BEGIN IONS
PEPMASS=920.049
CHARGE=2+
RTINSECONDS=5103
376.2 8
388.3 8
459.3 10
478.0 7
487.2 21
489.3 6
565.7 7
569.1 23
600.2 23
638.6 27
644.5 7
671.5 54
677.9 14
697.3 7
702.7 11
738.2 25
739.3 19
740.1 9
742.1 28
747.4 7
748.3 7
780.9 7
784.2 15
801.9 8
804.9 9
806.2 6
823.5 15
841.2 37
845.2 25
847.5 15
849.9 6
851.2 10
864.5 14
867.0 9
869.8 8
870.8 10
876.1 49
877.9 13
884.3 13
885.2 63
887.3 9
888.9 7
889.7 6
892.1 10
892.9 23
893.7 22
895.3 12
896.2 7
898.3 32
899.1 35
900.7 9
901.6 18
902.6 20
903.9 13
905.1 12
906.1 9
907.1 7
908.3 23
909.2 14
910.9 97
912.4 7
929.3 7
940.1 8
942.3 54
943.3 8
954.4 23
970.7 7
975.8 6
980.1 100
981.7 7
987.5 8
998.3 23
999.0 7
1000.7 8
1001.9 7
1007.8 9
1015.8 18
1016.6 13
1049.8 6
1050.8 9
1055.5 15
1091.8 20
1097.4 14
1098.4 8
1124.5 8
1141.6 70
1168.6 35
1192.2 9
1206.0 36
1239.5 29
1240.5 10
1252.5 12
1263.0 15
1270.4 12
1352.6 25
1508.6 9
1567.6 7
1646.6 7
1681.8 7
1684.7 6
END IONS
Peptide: (tmt)-TGVLAAVLTSQPSIPR
Reliability: confident, 99%
Could also be: none
Molecular formula: C79[13C]4H144N21[15N]O24
Explained intensity: 29%
Bond coverage: 11 of 15
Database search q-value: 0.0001
Source protein: RalBP1-associated Eps domain-containing protein 1 (Reps1, O54916)
Organism: Mus musculus
Neutral mass: 1838.083 Da
Explained peaks:
- 487.2: b3
- 569.1: y5
- 600.2: b4
- 697.3: y6
- 784.2: y7
- 841.2: b7
- 885.2: y8
- 910.9: prec-H2O++
- 954.4: b8
- 998.3: y9
- 1055.5: b9
- 1097.4: y10
- 1098.4: y10 13C
- 1124.5: b10-H2O
- 1168.6: y11
- 1239.5: y12
- 1240.5: y12 13C
- 1252.5: b11-H2O
- 1352.6: y13
- 1508.6: y15
- 1567.6: b14

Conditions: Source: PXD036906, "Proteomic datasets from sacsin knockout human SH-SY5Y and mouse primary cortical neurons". Species of origin: Mus musculus. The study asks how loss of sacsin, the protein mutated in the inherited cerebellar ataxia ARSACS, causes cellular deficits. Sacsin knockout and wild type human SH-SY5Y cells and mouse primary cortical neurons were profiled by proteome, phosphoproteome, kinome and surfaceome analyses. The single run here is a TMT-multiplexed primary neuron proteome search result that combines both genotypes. The protein sample was treated with trypsin for digestion. How were the ions fragmented? By CID. Low-resolution MS/MS; allow 0.5 m/z on fragment masses.